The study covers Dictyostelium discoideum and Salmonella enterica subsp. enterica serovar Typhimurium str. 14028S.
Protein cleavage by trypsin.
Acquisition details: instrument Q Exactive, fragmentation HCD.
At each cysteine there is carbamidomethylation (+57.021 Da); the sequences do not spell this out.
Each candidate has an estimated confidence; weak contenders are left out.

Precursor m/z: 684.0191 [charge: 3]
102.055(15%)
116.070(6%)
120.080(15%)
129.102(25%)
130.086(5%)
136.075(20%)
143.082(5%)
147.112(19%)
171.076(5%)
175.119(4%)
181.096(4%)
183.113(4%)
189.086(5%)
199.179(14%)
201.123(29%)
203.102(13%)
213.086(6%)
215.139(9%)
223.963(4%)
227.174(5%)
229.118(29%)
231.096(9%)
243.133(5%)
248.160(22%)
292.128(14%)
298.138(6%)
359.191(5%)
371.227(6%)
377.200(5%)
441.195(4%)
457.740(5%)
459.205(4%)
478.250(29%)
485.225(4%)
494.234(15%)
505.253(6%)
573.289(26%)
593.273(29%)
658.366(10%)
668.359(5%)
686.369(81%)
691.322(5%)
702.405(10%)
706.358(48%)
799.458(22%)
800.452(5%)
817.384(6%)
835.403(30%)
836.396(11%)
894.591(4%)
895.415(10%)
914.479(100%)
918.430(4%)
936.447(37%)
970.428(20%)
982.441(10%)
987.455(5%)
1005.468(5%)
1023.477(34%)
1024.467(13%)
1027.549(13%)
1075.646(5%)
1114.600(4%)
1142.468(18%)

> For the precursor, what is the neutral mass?
A neutral mass of 2049.035 Da follows from (m/z − 1.00728) × 3.

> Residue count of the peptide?
The peptide is 18 residues long.

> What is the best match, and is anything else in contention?
1. KLESDIIDLSTQ(deam)LDTETK | 99%

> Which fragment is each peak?
147.112: y1
248.160: y2
377.200: y3
478.250: y4
593.273: y5
706.358: y6
835.403: y7
936.447: y8
1023.477: y9
371.227: b3
573.289: b5
686.369: b6
799.458: b7
914.479: b8
457.740: b8++
1027.549: b9
1114.600: b10
129.102: y1-H2O
130.086: y1-NH3
116.070: y2-NH3++
359.191: y3-H2O
817.384: y7-H2O
918.430: y8-H2O
1005.468: y9-H2O
668.359: b6-H2O
171.076: ST-H2O internal
183.113: LS-H2O internal
189.086: ST internal
199.179: II-CO internal
201.123: LS internal
203.102: TQ(deam)-CO internal
213.086: TQ(deam)-H2O internal
215.139: LE-CO internal
227.174: II internal
229.118: DI internal
231.096: TQ(deam) internal
243.133: LE internal
459.205: TQ(deam)LD internal
102.055: imm E

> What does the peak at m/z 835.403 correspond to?
m/z 835.403 corresponds to y7, i.e. the last 7 residues (QLDTETK), charge 1+.

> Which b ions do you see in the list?
b3, b5, b6, b7, b8, b9 and b10.

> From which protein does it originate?
Myosin-2 heavy chain (mhcA, P08799, Dictyostelium discoideum), residues 1593 to 1610.

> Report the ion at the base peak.
That's b8 at m/z 914.479, in other words the first 8 residues (KLESDIID), charge 1+.